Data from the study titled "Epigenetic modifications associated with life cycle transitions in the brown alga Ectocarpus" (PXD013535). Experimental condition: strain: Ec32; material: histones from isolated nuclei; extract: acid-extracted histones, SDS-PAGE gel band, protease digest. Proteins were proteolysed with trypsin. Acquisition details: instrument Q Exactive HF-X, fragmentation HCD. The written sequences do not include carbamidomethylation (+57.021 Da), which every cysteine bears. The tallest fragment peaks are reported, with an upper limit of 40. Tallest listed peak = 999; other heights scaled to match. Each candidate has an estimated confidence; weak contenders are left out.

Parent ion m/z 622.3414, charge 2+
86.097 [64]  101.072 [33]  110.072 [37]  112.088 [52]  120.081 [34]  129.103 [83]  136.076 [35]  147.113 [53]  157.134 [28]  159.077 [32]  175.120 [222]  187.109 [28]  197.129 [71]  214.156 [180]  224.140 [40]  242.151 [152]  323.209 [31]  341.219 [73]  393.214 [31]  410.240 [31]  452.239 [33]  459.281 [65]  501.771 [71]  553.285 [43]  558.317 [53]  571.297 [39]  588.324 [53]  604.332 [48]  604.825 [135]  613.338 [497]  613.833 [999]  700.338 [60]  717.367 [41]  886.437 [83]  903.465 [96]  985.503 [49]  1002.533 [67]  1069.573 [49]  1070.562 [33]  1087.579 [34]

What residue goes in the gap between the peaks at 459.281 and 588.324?
Measured gap 129.043 versus residue mass 129.043: a match to glutamate (E).

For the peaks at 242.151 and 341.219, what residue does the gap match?
The residue mass of valine (V) is 99.068, which matches the gap of 99.068.

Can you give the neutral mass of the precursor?
1242.668 Da; that is (m/z − 1.00728) times 2.

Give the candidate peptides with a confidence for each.
QLVSVEEAGRR - very strong

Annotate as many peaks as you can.
613.833 = parent-NH3(2+); 613.338 = parent-H2O(2+); 175.120 = y1; 214.156 = a2; 242.151 = b2; 903.465 = y8; 886.437 = y8-NH3; 341.219 = b3; 501.771 = y9(2+); 1002.533 = y9; 459.281 = y4; 86.097 = immonium L/I; 700.338 = y6-NH3; 588.324 = y5; 558.317 = y10(2+); 112.088 = immonium R-NH3; 985.503 = y9-NH3; 1069.573 = b10; 717.367 = y6; 224.140 = b2-H2O; 571.297 = y5-NH3; 452.239 = y8(2+); 101.072 = a1; 410.240 = b4-H2O; 323.209 = b3-H2O; 187.109 = internal VS